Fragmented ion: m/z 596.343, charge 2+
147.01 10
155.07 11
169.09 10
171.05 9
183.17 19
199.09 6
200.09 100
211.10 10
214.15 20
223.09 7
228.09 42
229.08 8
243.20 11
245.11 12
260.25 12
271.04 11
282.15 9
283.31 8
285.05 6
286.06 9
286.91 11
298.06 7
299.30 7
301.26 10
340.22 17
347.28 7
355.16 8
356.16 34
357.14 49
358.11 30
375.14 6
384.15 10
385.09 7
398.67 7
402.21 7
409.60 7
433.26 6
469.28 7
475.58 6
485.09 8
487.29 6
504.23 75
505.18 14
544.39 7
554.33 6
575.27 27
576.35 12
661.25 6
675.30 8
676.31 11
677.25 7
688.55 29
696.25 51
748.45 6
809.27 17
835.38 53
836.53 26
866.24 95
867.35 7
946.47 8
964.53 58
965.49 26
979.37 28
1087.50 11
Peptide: NLEFLAPFLK (near certain, 99%)
Formula: C59H90N12O14 | Theoretical neutral mass: 1190.6699 Da | Share of listed intensity explained: 48% | Bonds covered: 6 of 9 | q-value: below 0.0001 | Protein match: Transcription-repair-coupling factor (mfd, D6GRR8) | Position in protein: 7-16 | Measured neutral mass: 1190.671 Da | Stretches of unproven order: N1-L2, A6-F8
Peak annotations: 200.09: a2; 504.23: b4 or y4; 964.53: y8; 835.38: y7; 357.14: b3; 228.09: b2; 688.55: y6; 575.27: y5; 836.53: y7 M+1; 965.49: y8 M+1; 340.22: b3-17; 576.35: y5 M+1; 260.25: y2; 243.20: y2-17; 211.10: b2-17; 147.01: y1; 946.47: y8-18

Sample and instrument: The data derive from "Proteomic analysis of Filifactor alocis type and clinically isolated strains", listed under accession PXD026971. The sample under study is from Filifactor alocis. Cleavage enzyme: trypsin. Tandem mass spectra were obtained on Orbitrap Fusion by means of HCD fragmentation. The fragment scans are low resolution (about ±0.5 m/z).